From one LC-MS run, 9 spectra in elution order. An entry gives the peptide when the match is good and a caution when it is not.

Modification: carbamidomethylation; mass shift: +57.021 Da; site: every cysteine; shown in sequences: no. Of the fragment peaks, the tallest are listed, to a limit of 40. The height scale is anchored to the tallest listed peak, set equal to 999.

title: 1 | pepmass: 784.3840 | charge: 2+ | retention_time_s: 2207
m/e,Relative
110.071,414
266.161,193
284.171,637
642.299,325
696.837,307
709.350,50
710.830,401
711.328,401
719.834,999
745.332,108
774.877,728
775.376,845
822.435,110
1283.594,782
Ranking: {"RVVCGHIGGMSEHK picked at isotope +1": 0.85}
Formula: C64H107N23O19S2
Monoisotopic mass: 1565.7555 Da
Bond coverage: 4 of 13
Organism: Pseudomonas putida
Identified fragments: Imm-H 110.07, y2-H2O 266.16, y2 284.17, b12++ 642.30, b6 709.35, b13++ 710.83, b13++ 13C 711.33, y7 745.33, p-H2O++ 774.88, p-NH3++ 775.38, b7 822.44, b12 1283.59

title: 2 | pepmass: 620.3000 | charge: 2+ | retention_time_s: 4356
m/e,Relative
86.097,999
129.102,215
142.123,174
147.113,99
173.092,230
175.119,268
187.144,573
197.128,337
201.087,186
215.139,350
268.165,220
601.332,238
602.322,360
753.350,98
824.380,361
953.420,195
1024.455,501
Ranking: {"LTAEADTENFK picked at isotope +1": 0.99}
Formula: C53H83N13O21
Monoisotopic mass: 1237.5826 Da
Bond coverage: 5 of 10
Organism: Pseudomonas putida
Identified fragments: Imm-L/I 86.10, y1-H2O 129.10, y1 147.11, internal-TA 173.09, a2 187.14, b2-H2O 197.13, internal-AE 201.09, b2 215.14, b3-H2O 268.17, y6 753.35, y7 824.38, y8 953.42, y9 1024.46

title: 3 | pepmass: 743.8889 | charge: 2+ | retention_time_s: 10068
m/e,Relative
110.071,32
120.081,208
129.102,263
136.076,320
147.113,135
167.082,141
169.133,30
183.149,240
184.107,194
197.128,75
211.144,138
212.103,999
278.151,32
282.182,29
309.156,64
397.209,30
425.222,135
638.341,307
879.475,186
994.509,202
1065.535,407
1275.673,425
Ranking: {"PNPLAN[+0.9840]GQGVIFMK": 0.98}
Formula: C67H107N17O19S
Monoisotopic mass: 1485.7650 Da
Bond coverage: 8 of 13
Organism: Pseudomonas putida
Identified fragments: Imm-F 120.08, y1-H2O 129.10, y1 147.11, internal-PL-CO 183.15, a2 184.11, internal-PL 211.14, b2 212.10, y2 278.15, internal-PLA 282.18, b3 309.16, internal-PLAN[+0.9840] 397.21, y3 425.22, y12++ 638.34, y8 879.48, y9 994.51, y10 1065.54, y12 1275.67

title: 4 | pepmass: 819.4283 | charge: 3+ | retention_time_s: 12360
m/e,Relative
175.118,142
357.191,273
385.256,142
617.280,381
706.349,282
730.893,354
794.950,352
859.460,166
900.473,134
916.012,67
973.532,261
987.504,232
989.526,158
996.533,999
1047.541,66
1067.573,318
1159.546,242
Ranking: {"AGAYDFLEKPFATDALLDSVRR picked at isotope +1": 0.60, "AGAYDFLEKPFASEALLDSVRR picked at isotope +1": 0.25}
Another sequence also explains some of the peaks.
Identified fragments for the leading candidate: y1 175.12, b13++ 706.35, y13++ 730.89, y14++ 794.95, y15++ 859.46, y16++ 916.01, y17++ 989.53

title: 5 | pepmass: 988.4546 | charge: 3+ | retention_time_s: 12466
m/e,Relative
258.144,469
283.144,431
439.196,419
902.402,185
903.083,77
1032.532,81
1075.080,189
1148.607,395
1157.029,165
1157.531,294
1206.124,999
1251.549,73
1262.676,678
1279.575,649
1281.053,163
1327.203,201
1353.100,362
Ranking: {"SAVFGGMSDVVEHSMQHMSDADLTAIAR picked at isotope +1": 0.60}
Identified fragments: b3 258.14, y25+++ 902.40, y10 1032.53, y21++ 1157.03, y21++ 13C 1157.53, y24++ 1279.58, y25++ 1353.10

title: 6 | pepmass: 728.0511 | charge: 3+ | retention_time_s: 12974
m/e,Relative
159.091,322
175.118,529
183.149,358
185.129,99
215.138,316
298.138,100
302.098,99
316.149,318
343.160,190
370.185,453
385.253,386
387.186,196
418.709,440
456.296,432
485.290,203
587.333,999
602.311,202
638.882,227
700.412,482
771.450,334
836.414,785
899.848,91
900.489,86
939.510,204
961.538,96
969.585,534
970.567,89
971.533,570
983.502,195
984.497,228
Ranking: {"DSLAVEGPEKIAAEALMAPIR picked at isotope +1": 0.75, "DSLAIDGPEKIAAEALMAPIR picked at isotope +1": 0.15}
Another sequence also explains some of the peaks.
Identified fragments for the leading candidate: y1 175.12, internal-LA 185.13, b3-H2O 298.14, b3 316.15, internal-AAEA 343.16, y3 385.25, b4 387.19, y4 456.30, y5 587.33, y6 700.41, y7 771.45, y8 900.49, y9 971.53

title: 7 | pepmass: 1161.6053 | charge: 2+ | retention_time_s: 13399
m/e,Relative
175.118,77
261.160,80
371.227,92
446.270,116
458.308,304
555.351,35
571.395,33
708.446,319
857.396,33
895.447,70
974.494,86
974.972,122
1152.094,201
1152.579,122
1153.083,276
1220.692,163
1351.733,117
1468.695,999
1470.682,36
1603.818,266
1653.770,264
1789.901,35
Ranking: {"IFISAGEHDMADNIVHIVLAR picked at isotope +1": 0.99}
Formula: C103H165N29O30S
Monoisotopic mass: 2320.1998 Da
Bond coverage: 10 of 20
Organism: Pseudomonas putida
Identified fragments: y1 175.12, b2 261.16, y4 458.31, y5 571.40, y6 708.45, y16++ 895.45, y18++ 974.49, p-H2O++ 1152.09, p-NH3++ 1152.58, p-NH3++ 13C 1153.08, y11 1220.69, y12 1351.73, y14 1603.82, y16 1789.90

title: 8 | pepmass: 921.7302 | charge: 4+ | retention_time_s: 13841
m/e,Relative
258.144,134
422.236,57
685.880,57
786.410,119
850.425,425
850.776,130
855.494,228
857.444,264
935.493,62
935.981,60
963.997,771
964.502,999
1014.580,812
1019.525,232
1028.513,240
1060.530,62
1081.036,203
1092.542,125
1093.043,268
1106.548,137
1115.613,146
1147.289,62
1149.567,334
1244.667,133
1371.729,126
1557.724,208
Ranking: {"LDDPGKALYSPLLNEQGGVIDDLIVYRTETGYR picked at isotope +3": 0.90}
Formula: C164H258N42O54
Monoisotopic mass: 3679.8734 Da
Bond coverage: 8 of 32
Organism: Pseudomonas putida
Identified fragments: y11++ 685.88, y14++ 857.44, y16++ 935.49, y17++ 964.00, y17++ 13C 964.50, b28+++ 1019.53, b10 1060.53, y19++ 1092.54, y19++ 13C 1093.04, y20++ 1149.57

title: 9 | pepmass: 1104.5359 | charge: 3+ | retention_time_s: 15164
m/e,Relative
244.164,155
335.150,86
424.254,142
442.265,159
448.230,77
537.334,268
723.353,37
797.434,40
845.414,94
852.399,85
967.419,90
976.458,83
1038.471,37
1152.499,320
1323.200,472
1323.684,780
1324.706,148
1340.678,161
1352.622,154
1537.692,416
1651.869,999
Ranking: {"AANAAELFGM[+15.9949]PDIDGGLIGGASLNADEFGAICR picked at isotope +2": 0.85}
Formula: C141H221N39O49S2
Monoisotopic mass: 3308.5442 Da
Bond coverage: 10 of 32
Organism: Pseudomonas putida
Identified fragments: y2 335.15, y3 448.23, y6 723.35, b9 845.41, y7 852.40, y8 967.42, y9 1038.47, y10 1152.50, y12 1352.62, y15 1537.69

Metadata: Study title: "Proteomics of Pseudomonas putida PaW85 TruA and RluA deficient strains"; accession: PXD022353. The origin of the sample is Pseudomonas putida KT2440. Experimental condition: strain: PaW85 (KT2440 isogenic); material: whole cells; genotype: rluA deletion; medium: M9 glucose + casamino acids; time: mid-log phase. Protease for the digest: trypsin. The instrument was LTQ Orbitrap XL.